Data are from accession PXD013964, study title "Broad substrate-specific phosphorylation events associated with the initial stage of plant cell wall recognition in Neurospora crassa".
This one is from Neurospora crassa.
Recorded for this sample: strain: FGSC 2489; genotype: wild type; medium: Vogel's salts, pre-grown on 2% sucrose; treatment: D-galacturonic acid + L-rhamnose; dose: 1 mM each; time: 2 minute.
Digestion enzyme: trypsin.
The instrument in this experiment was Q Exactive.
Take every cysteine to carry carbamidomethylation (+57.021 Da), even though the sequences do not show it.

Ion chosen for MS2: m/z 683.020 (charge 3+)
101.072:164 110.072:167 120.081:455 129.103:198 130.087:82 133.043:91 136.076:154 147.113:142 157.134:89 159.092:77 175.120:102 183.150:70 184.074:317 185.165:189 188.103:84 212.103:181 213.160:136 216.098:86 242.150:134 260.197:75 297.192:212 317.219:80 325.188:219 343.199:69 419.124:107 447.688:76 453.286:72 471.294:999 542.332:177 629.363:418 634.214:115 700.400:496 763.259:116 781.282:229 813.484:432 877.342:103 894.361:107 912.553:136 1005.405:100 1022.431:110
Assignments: 147.113 -> y1 +K | 260.197 -> y2 +L | 317.219 -> y3 +G | 471.294 -> y5 +PG | 542.332 -> y6 +A | 629.363 -> y7 +S | 700.400 -> y8 +A | 813.484 -> y9 +L | 912.553 -> y10 +V | 216.098 -> b2 +NT | 634.214 -> b5 +CEE | 781.282 -> b6 +F | 894.361 -> b7 +L | 1022.431 -> b8 +Q | 129.103 -> y1-H2O | 130.087 -> y1-NH3 | 877.342 -> b7-NH3 | 1005.405 -> b8-NH3 | 188.103 -> a2 | 185.165 -> IV-CO internal | 212.103 -> PGG internal | 213.160 -> IV internal | 242.150 -> LQ internal | 325.188 -> PGGL internal | 343.199 -> LASA internal | 419.124 -> CEE internal | 101.072 -> Q immonium | 120.081 -> F immonium | 133.043 -> C(cam) immonium
What it could be:
* NTCEEFLQIVLASAPGGLK [almost certain, 99%]
Mods: only the fixed ones | Elemental formula: C90H147N23O29S | Calculated monoisotopic mass: 2046.0456 Da | Matched intensity: 80% | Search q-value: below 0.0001 | Protein's organism: Neurospora crassa | Observed mass: 2046.038 Da